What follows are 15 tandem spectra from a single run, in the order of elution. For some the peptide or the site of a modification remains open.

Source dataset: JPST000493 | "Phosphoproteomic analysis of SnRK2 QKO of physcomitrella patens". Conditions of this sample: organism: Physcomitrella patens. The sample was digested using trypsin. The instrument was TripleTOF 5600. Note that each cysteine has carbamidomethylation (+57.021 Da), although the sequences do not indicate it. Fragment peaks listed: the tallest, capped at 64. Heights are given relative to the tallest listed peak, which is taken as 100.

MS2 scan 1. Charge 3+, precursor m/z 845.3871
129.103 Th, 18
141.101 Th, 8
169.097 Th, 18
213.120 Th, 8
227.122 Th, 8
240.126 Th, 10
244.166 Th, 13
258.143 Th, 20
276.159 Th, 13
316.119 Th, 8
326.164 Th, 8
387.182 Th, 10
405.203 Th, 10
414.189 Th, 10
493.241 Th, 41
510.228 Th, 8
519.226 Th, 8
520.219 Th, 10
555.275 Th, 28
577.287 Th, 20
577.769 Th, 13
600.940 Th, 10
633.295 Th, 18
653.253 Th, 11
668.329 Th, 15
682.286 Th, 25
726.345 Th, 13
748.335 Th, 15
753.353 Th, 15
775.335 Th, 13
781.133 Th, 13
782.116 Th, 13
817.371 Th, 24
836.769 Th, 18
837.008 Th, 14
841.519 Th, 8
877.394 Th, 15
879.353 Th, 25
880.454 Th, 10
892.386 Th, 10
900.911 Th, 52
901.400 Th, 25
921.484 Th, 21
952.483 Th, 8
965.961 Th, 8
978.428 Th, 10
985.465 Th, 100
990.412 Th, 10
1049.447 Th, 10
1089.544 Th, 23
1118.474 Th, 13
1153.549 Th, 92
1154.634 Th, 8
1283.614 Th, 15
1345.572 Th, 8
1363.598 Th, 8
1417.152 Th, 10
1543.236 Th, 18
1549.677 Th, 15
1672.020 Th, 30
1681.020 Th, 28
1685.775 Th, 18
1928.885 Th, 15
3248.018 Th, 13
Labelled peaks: 985.47: y9; 1153.55: y11; 493.24: y9^2; 555.28: b5-H3PO4; 682.29: b13-H2O^2; 879.35: b7; 817.37: y7; 258.14: b2; 577.29: y11^2; 129.10: y1-H2O; 169.10: int. PA; 1283.61: b13-H3PO4; 1549.68: b15; 244.17: y2; 726.35: b15-H3PO4^2; 775.34: b15^2; 1118.47: b10-H2O; 653.25: b5; 387.18: b3; 880.45: b8-H3PO4; 978.43: b8; 1049.45: b9; 1363.60: b13-H2O; 141.10: int. PA-CO
Match: KEES[Phospho]VPEVASASSPAPAPM[Oxidation]AEEPK 0.90
Formula: C104H169N26O43PS
Mass error: +3.9 ppm
Measured neutral mass: 2533.139 Da

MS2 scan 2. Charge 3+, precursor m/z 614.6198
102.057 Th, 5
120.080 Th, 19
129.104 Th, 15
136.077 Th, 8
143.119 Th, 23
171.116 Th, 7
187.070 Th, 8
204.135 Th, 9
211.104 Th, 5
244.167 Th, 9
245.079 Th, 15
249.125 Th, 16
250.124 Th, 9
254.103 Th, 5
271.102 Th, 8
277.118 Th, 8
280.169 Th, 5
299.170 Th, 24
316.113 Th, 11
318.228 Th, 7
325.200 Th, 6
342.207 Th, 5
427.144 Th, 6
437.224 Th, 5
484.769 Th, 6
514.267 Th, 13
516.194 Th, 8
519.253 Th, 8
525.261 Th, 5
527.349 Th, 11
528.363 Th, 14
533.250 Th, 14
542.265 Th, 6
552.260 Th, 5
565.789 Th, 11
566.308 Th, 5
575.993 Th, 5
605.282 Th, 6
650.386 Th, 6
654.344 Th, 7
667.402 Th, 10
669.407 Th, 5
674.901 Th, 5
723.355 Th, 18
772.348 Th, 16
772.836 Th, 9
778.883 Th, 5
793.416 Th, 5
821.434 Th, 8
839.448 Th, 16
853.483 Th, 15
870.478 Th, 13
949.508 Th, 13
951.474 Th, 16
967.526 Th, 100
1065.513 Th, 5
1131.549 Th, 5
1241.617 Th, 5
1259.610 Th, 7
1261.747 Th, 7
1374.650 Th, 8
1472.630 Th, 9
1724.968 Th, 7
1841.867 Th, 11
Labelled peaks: 967.53: y10-H3PO4; 299.17: b3; 143.12: a2; 723.36: y14-H3PO4^2; 772.35: y14^2; 533.25: y10^2; 514.27: y6-H3PO4; 870.48: y9-H3PO4; 316.11: int. ADE; 1472.63: y13; 204.14: y2; 1374.65: y13-H3PO4; 136.08: Y immonium; 1065.51: y10
Match: GLQADEYPSLRPSGS[Phospho]GK 0.60 or GLQADEYPSLRPS[Phospho]GSGK 0.30
The fragments leave the site open.
Measured neutral mass: 1840.838 Da

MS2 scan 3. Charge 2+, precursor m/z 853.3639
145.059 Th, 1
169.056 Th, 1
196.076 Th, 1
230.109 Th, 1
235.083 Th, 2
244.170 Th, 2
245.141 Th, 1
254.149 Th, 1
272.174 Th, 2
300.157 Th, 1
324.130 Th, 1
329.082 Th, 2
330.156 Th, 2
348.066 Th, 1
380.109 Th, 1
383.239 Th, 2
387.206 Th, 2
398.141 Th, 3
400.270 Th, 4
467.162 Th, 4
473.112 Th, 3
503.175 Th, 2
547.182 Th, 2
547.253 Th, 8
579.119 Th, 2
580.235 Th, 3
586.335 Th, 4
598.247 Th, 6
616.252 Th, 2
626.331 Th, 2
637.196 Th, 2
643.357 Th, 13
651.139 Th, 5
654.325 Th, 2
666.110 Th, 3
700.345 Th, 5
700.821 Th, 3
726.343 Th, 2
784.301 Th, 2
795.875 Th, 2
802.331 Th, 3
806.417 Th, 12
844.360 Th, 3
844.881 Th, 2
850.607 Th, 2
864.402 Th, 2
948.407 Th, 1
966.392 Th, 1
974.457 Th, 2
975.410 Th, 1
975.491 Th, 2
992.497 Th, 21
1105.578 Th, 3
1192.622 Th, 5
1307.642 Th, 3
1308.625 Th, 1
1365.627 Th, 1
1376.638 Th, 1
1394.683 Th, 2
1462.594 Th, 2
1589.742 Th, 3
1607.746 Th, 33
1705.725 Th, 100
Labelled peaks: 1705.73: prec; 992.50: y8; 643.36: y6; 806.42: y7; 1192.62: y10; 400.27: y3; 586.34: y5; 1105.58: y9; 844.36: prec-H2O^2; 1307.64: y11; 802.33: b8-H3PO4; 616.25: b7-H3PO4; 503.18: b6-H3PO4; 726.34: y13^2; 1462.59: b13; 626.33: y6-NH3; 654.33: y11^2; 383.24: y3-NH3; 244.17: y2; 387.21: int. SIW; 975.49: y8-NH3; 1394.68: y12; 1376.64: y12-H2O
Match: S[Phospho]SGSDSIWYGADRPK 0.70 or SS[Phospho]GSDSIWYGADRPK 0.25
The fragments leave the site open.
Measured neutral mass: 1704.713 Da

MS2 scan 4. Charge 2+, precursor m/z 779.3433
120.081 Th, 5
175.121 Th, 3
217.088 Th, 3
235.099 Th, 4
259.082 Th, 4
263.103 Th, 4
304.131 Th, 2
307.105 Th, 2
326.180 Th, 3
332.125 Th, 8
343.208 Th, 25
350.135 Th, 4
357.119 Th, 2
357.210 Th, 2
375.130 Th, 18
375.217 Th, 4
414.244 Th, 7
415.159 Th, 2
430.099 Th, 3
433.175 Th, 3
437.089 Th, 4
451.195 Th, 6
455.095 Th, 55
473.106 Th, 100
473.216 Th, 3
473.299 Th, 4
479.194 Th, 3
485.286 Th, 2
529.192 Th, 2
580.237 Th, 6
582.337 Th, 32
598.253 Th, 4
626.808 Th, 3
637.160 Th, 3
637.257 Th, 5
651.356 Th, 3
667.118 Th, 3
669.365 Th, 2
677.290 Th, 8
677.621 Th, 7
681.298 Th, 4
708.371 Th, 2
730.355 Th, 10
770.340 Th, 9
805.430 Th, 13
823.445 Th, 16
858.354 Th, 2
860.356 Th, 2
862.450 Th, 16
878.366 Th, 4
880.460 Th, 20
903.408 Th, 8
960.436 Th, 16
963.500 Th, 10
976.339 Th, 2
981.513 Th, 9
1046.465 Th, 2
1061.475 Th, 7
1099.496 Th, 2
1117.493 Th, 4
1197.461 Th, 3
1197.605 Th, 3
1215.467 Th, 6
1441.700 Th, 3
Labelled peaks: 582.34: y6; 343.21: y3; 960.44: y10; 862.45: y10-H3PO4; 805.43: y9-H3PO4; 730.36: prec-H3PO4^2; 963.50: y11-H3PO4; 770.34: prec-H2O^2; 903.41: y9; 332.13: b3-H2O; 414.24: y4; 1061.48: y11; 580.24: b5-H2O; 1215.47: b12; 637.26: b6-H2O; 120.08: F immonium; 1117.49: b12-H3PO4; 263.10: b2; 350.14: b3; 598.25: b5; 878.37: b9-H3PO4; 479.19: b4-H2O; 326.18: y3-NH3; 1197.61: y13-H3PO4; 1197.46: b12-H2O; 175.12: y1; 651.36: y7-H3PO4; 976.34: b9; 708.37: y8-H3PO4; 485.29: y5; 1046.47: b11-H3PO4
Match: FDSFTGPGS[Phospho]PAAPAR 0.98
Formula: C66H97N18O24P
Mass error: +3.8 ppm
Measured neutral mass: 1556.672 Da

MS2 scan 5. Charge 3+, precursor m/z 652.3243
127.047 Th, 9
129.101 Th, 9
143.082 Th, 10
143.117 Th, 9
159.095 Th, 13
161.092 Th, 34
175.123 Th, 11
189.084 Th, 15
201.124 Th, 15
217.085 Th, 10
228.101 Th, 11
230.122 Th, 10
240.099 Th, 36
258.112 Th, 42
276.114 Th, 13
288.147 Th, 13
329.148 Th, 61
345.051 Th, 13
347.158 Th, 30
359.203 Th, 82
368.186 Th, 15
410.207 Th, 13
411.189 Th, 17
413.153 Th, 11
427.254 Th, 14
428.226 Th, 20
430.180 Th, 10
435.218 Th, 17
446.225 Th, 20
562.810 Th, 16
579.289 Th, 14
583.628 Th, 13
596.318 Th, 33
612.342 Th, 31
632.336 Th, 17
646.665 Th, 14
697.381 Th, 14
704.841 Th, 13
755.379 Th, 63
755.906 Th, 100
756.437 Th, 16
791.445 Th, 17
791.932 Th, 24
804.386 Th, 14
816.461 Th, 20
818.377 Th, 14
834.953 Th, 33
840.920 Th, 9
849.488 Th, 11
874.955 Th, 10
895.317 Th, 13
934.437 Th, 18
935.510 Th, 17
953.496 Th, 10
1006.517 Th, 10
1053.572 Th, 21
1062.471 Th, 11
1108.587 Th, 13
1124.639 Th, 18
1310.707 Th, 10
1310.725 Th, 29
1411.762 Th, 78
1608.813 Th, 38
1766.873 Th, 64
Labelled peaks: 755.91: y15-H3PO4^2; 359.20: y3; 1411.76: b15-H2O; 1766.87: y17; 755.38: y14^2; 329.15: b4-H2O; 258.11: b3-H2O; 1608.81: y15; 161.09: a2; 834.95: y17-H3PO4^2; 596.32: y6-H3PO4; 612.34: y12-H3PO4^2; 347.16: b4; 1310.73: y13-H3PO4; 428.23: y4-H3PO4; 446.23: b5; 1124.64: y11-H3PO4; 791.45: y16-H3PO4^2; 562.81: y11-H3PO4^2; 189.08: b2; 201.12: int. VT; 276.11: b3; 704.84: y13^2; 874.96: y17-H2O^2
Match: TSSAVTSVTASLRPAS[Phospho]PSR 0.98
Formula: C77H136N25O32P
Mass error: -0.5 ppm
Measured neutral mass: 1953.951 Da

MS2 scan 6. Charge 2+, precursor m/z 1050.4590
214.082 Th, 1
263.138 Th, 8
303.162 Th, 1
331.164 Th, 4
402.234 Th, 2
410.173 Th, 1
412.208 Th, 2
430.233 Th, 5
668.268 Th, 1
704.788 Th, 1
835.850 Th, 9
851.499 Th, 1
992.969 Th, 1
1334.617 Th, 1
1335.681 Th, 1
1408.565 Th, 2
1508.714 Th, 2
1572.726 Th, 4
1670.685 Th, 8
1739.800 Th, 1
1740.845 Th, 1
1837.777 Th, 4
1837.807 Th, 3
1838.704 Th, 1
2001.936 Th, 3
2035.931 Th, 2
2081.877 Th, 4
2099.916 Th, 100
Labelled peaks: 2099.92: prec; 835.85: y14^2; 1670.69: y14; 263.14: y2; 430.23: b5; 1572.73: y14-H3PO4; 1837.78: b17; 331.16: b4; 402.23: a5; 410.17: y3; 668.27: y6; 1739.80: b17-H3PO4; 214.08: b3-H2O
Match: SSGVVPPERENS[Phospho]LNSGM[Oxidation]PF 0.85 or SSGVVPPERENSLNS[Phospho]GM[Oxidation]PF 0.05
The fragments leave the site open.
Formula: C85H135N24O34PS
Mass error: +0.2 ppm
Measured neutral mass: 2098.903 Da

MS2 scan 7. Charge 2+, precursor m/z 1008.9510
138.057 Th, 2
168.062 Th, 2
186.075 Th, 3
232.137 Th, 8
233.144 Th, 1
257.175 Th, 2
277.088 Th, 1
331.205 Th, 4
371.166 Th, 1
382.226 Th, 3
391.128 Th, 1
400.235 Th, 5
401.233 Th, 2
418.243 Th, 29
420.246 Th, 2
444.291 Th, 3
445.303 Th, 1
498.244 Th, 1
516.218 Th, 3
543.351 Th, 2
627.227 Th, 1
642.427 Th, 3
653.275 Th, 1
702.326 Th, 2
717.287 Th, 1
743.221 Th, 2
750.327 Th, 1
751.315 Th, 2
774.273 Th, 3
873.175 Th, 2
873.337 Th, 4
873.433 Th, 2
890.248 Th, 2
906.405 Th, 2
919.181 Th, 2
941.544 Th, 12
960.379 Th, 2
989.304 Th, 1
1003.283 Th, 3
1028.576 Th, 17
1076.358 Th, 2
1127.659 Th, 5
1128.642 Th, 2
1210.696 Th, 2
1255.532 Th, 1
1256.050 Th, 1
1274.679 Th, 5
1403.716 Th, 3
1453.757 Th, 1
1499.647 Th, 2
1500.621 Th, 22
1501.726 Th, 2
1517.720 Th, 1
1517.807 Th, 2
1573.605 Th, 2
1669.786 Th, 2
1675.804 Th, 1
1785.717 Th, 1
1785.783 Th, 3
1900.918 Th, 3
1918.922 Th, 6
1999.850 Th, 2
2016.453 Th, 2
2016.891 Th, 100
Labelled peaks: 2016.89: prec; 1028.58: y10; 941.54: y9; 232.14: y2; 1274.68: y12; 1127.66: y11; 331.21: y3; 642.43: y6; 444.29: y4; 1403.72: y13; 1785.78: b17; 543.35: y5; 890.25: b8; 743.22: b7; 1573.61: b15; 873.43: y17-NH3^2; 1076.36: b10; 391.13: int. NEM[Oxidation]; 1453.76: y14-CH4SO; 1675.80: y16
Match: S[Phospho]SSSANEM[Oxidation]VSPSDVVLVGR 0.50 or SSSS[Phospho]ANEM[Oxidation]VSPSDVVLVGR 0.15 or SSS[Phospho]SANEM[Oxidation]VSPSDVVLVGR 0.15 or SS[Phospho]SSANEM[Oxidation]VSPSDVVLVGR 0.10
The fragments leave the site open.
Measured neutral mass: 2015.887 Da

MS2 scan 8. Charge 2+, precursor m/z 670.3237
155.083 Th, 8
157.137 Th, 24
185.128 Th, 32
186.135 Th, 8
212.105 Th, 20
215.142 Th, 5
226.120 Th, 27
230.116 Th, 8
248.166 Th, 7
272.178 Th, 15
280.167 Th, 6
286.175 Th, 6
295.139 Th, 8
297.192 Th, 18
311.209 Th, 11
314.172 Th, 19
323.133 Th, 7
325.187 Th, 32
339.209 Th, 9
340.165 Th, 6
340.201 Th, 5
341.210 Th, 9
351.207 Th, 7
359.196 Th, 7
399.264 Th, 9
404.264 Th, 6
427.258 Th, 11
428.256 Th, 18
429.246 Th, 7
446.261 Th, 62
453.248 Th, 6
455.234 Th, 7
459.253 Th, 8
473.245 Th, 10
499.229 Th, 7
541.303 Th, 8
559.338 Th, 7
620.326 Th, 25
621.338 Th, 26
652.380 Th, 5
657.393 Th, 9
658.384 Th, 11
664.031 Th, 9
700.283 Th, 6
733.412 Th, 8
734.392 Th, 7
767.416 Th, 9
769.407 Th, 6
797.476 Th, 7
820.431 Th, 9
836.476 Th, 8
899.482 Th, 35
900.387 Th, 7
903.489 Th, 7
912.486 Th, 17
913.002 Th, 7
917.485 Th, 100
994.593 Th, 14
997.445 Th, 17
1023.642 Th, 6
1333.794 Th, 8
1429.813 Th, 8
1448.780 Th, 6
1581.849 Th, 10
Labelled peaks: 917.49: y9; 899.48: y9-H2O; 325.19: b4-H3PO4; 621.34: prec-H3PO4^2; 620.33: y6; 212.11: b3-H3PO4; 272.18: y2; 473.25: y5; 820.43: y8; 733.41: y7; 459.25: y9^2; 455.23: y5-H2O
Match: AAS[Phospho]LPSLFGGSPR 0.85 or AASLPS[Phospho]LFGGSPR 0.15
The fragments leave the site open.
Formula: C56H91N16O20P
Mass error: -0.4 ppm
Measured neutral mass: 1338.633 Da

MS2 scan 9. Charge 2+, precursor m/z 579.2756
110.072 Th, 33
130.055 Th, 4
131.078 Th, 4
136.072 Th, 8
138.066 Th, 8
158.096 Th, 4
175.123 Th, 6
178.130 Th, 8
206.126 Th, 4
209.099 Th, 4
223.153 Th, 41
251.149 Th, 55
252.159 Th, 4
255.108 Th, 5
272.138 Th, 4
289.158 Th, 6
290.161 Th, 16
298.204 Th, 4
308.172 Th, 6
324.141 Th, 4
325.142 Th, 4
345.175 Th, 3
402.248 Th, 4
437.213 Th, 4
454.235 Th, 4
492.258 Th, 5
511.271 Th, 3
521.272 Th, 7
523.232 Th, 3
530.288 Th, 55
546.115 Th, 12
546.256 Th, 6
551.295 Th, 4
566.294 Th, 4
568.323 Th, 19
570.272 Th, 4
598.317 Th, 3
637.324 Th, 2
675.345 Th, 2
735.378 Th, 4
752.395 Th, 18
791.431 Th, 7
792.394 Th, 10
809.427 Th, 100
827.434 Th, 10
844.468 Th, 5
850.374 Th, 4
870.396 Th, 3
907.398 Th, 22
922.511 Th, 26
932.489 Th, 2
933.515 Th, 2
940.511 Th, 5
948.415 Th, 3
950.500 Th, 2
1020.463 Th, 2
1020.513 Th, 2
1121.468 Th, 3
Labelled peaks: 809.43: y8-H3PO4; 251.15: b2; 530.29: prec-H3PO4^2; 223.15: a2; 110.07: H immonium; 922.51: y9-H3PO4; 907.40: y8; 568.32: y5-H3PO4; 752.40: y7-H3PO4; 290.16: b3-H2O; 289.16: y2; 308.17: b3; 492.26: b5; 272.14: y2-NH3; 325.14: y5-NH3^2; 570.27: prec-H2O^2; 158.10: y1-NH3; 850.37: y7; 402.25: y3
Match: HLGPSPS[Phospho]LNR 0.95
Formula: C46H77N16O17P
Mass error: -2.1 ppm
Measured neutral mass: 1156.537 Da

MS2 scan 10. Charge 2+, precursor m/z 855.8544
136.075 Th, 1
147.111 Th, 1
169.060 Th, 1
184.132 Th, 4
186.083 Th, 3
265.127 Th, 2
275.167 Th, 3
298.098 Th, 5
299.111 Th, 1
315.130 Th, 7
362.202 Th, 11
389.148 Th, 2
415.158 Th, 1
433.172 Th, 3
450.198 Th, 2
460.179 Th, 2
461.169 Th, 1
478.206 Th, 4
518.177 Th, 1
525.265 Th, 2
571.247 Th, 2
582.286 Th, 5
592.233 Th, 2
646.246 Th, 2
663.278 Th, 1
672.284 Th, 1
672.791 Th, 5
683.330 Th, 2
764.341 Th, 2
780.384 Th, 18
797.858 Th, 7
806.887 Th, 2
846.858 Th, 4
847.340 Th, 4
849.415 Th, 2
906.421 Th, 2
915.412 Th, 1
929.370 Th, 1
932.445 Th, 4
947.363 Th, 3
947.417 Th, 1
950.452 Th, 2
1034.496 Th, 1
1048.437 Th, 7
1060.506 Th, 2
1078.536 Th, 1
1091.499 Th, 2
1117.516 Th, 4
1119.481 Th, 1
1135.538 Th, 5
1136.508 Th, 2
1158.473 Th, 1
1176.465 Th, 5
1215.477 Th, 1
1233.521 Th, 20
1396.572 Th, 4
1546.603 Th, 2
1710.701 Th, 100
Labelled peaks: 1710.70: prec; 1233.52: y12; 780.38: y7; 362.20: y3; 315.13: b3; 1048.44: y9; 298.10: b3-NH3; 1135.54: y12-H3PO4; 582.29: y5; 847.34: prec-NH3^2; 1396.57: y13; 846.86: prec-H2O^2; 275.17: y2; 950.45: y9-H3PO4; 646.25: b7-NH3; 683.33: y6; 525.27: y4; 1546.60: b15-H2O; 849.42: y8-H3PO4; 460.18: b4-H2O; 592.23: b6; 147.11: y1; 663.28: b7; 1078.54: y11-H3PO4; 136.08: Y immonium; 169.06: b2-NH3; 461.17: b4-NH3; 929.37: y8-H2O; 1119.48: y10; 1158.47: y11-H2O
Match: ANEYGGATS[Phospho]PTGYSQK 0.95
Formula: C69H104N19O30P
Mass error: +0.5 ppm
Measured neutral mass: 1709.694 Da

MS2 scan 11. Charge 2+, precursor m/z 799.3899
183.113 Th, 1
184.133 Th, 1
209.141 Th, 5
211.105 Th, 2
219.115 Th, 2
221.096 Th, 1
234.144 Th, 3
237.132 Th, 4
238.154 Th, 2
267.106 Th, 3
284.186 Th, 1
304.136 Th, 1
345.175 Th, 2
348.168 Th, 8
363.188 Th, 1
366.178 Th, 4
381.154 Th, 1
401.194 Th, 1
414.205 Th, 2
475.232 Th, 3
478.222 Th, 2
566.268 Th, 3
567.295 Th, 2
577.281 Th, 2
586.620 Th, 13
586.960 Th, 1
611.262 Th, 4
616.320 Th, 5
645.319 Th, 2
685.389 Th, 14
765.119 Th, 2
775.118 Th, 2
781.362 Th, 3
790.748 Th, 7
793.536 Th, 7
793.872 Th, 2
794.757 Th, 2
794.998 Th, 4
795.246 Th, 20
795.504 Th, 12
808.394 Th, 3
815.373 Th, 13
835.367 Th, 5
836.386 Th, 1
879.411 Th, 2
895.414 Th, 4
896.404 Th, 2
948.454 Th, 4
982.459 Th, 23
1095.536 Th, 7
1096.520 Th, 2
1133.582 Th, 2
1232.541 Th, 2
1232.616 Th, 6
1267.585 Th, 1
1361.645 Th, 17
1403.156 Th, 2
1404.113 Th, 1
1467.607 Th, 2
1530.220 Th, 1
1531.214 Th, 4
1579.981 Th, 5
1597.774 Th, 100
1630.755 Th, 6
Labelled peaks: 1597.77: prec; 982.46: y9; 1361.65: y12; 348.17: b3-H2O; 1095.54: y10; 1232.62: y11; 209.14: a2; 616.32: b5; 237.13: b2; 895.41: y8; 366.18: b3; 475.23: y4; 808.39: y7; 645.32: y6
Match: HVEHISSYGLGNER 0.99
Formula: C68H104N22O23
Mass error: +0.5 ppm
Measured neutral mass: 1596.765 Da

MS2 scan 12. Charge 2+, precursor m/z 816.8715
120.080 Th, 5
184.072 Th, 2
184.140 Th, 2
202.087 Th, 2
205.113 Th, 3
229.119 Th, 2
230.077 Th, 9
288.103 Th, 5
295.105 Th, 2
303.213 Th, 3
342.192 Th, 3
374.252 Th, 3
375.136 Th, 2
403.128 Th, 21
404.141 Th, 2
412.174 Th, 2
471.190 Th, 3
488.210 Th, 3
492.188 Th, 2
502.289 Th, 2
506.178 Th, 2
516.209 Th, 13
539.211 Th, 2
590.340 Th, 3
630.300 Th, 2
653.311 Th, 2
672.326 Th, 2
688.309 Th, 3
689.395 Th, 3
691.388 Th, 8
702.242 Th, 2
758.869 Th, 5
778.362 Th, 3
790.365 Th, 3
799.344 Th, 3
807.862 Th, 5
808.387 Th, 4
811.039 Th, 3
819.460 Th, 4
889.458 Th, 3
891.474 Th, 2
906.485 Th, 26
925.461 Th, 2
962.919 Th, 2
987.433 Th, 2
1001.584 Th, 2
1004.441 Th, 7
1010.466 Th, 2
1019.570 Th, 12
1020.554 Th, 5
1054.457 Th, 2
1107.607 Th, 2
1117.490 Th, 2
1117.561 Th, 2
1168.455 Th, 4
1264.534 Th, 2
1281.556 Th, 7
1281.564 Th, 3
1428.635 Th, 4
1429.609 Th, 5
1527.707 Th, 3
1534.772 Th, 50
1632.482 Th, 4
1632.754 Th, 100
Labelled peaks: 1632.75: prec; 906.49: y8-H3PO4; 403.13: b3; 516.21: b4; 1019.57: y9-H3PO4; 691.39: y6-H3PO4; 1004.44: y8; 120.08: F immonium; 807.86: prec-H2O^2; 288.10: b2; 819.46: y7-H3PO4; 688.31: y5; 374.25: y3; 590.34: y5-H3PO4; 303.21: y2; 375.14: a3; 1117.56: y9; 987.43: y8-NH3
Match: [Acetyl]-MNDLLSQTFS[Phospho]ARK 0.85
Formula: C66H110N19O25PS
Mass error: -5.8 ppm
Measured neutral mass: 1631.728 Da

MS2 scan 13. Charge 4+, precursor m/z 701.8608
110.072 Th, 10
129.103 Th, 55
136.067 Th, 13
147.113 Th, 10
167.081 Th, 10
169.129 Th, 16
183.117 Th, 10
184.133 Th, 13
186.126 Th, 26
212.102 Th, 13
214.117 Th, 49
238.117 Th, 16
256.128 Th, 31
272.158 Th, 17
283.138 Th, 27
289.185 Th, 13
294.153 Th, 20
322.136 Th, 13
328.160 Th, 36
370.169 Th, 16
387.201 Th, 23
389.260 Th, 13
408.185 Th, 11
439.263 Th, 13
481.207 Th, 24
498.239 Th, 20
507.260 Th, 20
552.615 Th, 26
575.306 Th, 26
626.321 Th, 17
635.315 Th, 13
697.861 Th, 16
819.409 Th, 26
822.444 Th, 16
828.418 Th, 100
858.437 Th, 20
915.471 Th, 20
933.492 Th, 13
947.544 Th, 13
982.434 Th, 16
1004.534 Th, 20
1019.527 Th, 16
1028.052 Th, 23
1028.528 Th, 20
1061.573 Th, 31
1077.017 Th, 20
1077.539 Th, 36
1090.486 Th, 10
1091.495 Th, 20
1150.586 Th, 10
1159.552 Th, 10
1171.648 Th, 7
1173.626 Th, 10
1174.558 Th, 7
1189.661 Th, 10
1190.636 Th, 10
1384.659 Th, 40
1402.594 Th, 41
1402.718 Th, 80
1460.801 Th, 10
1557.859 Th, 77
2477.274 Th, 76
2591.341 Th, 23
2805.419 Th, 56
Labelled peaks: 828.42: y16^2; 1402.72: prec^2; 1557.86: y16-H3PO4; 2477.27: y24; 129.10: y1-H2O; 214.12: b3; 328.16: b4; 1077.54: b22^2; 1061.57: y11-H3PO4; 256.13: int. PGT; 283.14: int. QPG; 575.31: b12^2; 186.13: a3; 552.62: y16^3; 819.41: y16-H2O^2; 1028.05: y21-H3PO4^2; 2591.34: y25; 1004.53: b11-NH3; 507.26: b6-NH3; 1028.53: b22-H3PO4^2; 1077.02: y21^2; 238.12: int. PGT-H2O; 947.54: y9-H3PO4; 212.10: int. NP; 635.32: y12-H2O^2; 408.19: b5-NH3; 1159.55: y11; 147.11: y1; 1189.66: y12-H3PO4; 1460.80: y15-H3PO4
Match: GGVNPVKPGTNQPGTLQGGGT[Phospho]RYVGGKK 0.80 or GGVNPVKPGTNQPGT[Phospho]LQGGGTRYVGGKK 0.10
The fragments leave the site open.
Measured neutral mass: 2803.414 Da

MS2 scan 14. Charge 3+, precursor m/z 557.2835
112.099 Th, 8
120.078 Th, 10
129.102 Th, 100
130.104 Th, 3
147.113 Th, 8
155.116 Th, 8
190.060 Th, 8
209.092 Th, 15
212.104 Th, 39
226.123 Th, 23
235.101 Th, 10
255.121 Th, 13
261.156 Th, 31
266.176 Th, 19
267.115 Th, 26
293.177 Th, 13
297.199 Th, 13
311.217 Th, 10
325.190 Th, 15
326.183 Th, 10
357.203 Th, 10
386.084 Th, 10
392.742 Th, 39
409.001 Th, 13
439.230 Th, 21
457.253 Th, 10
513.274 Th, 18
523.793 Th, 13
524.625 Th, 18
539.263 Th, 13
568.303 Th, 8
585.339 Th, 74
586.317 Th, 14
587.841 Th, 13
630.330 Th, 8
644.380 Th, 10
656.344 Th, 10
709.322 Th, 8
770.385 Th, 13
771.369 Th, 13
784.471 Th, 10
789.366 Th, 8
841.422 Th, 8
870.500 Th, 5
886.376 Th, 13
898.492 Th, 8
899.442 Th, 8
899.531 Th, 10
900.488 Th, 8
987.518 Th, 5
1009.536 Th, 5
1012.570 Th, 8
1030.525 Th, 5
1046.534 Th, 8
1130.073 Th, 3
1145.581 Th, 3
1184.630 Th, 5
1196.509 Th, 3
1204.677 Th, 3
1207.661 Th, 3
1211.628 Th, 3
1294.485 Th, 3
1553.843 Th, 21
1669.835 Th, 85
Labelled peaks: 129.10: y1-H2O; 1669.84: prec; 585.34: y5; 392.74: y7^2; 261.16: y2; 439.23: int. PNIN; 524.63: prec-H3PO4^3; 325.19: int. PNI; 293.18: y5^2; 523.79: y9^2; 587.84: y10^2; 886.38: b7; 120.08: F immonium; 644.38: y11^2; 784.47: y7; 568.30: y5-NH3; 147.11: y1; 987.52: b9-H3PO4
Match: NT[Phospho]SIKFDAKPNINK 0.80 or NTS[Phospho]IKFDAKPNINK 0.20
The fragments leave the site open.
Measured neutral mass: 1668.829 Da

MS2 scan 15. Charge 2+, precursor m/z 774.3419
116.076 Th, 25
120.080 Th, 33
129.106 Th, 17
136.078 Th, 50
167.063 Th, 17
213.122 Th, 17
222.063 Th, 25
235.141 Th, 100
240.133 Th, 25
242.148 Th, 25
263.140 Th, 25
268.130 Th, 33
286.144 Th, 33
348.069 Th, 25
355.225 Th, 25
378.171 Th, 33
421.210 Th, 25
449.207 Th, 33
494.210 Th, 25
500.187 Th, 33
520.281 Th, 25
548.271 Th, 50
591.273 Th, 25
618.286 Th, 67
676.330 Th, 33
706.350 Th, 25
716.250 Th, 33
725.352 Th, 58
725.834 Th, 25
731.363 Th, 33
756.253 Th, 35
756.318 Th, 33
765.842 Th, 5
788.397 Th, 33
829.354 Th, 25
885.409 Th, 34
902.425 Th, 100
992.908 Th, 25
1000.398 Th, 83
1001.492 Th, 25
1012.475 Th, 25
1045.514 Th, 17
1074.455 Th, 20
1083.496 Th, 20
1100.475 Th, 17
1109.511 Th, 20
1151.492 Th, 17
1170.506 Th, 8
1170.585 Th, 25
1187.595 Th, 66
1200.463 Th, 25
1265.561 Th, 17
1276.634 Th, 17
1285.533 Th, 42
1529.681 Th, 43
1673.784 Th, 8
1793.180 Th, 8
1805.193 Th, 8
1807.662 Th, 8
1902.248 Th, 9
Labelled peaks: 902.43: b9-NH3; 235.14: a2; 1000.40: y9; 618.29: y6-H3PO4; 725.35: prec-H3PO4^2; 136.08: Y immonium; 548.27: b5; 1285.53: y12; 378.17: b3; 449.21: b4; 500.19: y4; 716.25: y6; 731.36: y7-H3PO4; 788.40: y8-H3PO4; 1001.49: y10-H3PO4; 263.14: b2; 421.21: a4; 829.35: y7; 1170.51: y11; 765.84: prec-NH3^2
Match: YVDAVNGISETGS[Phospho]R 0.70 or YVDAVNGISET[Phospho]GSR 0.25
The fragments leave the site open.
Measured neutral mass: 1546.669 Da